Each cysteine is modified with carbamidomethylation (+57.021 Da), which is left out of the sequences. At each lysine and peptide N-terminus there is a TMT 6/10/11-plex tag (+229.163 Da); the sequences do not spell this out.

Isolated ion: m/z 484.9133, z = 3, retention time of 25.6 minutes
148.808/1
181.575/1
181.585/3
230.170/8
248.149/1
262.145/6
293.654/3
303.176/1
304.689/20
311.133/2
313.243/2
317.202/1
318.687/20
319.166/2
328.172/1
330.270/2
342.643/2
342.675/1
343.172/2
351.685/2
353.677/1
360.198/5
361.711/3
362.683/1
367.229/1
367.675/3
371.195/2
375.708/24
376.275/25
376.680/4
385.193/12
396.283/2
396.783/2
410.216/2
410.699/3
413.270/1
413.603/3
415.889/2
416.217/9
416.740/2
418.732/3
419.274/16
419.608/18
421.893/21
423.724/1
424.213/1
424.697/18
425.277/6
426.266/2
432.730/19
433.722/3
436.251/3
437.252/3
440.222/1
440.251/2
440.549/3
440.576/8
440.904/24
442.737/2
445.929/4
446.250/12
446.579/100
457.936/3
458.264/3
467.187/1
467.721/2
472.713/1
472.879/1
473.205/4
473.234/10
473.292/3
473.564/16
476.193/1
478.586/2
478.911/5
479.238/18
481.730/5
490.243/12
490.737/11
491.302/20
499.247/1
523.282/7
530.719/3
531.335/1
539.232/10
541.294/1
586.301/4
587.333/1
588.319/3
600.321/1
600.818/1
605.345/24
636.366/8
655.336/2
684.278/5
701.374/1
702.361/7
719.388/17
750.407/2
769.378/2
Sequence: SHS[+79.9663]LNNDK (55%); S[+79.9663]HSLNNDK (40%)
Same sequence; the site is what is uncertain.
Protein: K Homology domain-containing protein (PF3D7_1359600, A0A5K1K8U0); Organism: Plasmodium falciparum
Annotation (top candidate): 376.275 y1, 375.708 b5-H3PO4++, 605.345 y3, 318.687 b4-H3PO4++, 491.302 y2, 432.730 b6-H3PO4++, 424.697 b5++, 479.238 precursor-NH3+++, 719.388 y4, 490.243 b7-H3PO4++, 539.232 b7++, 230.170 tag ion, 636.366 b4-H3PO4, 523.282 b3-H3PO4, 702.361 y4-NH3, 262.145 b3-H3PO4++, 360.198 y4++, 478.911 precursor-H2O+++, 473.205 b6-NH3++, 588.319 y3-NH3, 367.675 b4++, 436.251 b2-H2O, 473.292 y2-H2O, 530.719 b7-NH3++, 351.685 y4-NH3++, 416.740 y5++, 426.266 a2, 311.133 b3++, 750.407 b5-H3PO4, 472.713 b6-H2O++, 701.374 y4-H2O, 317.202 b1, 303.176 y3++, 587.333 y3-H2O

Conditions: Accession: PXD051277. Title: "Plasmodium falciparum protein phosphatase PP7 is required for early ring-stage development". The material is from Plasmodium falciparum 3D7. Protease: trypsin. Spectra were recorded on Orbitrap Eclipse using CID fragmentation.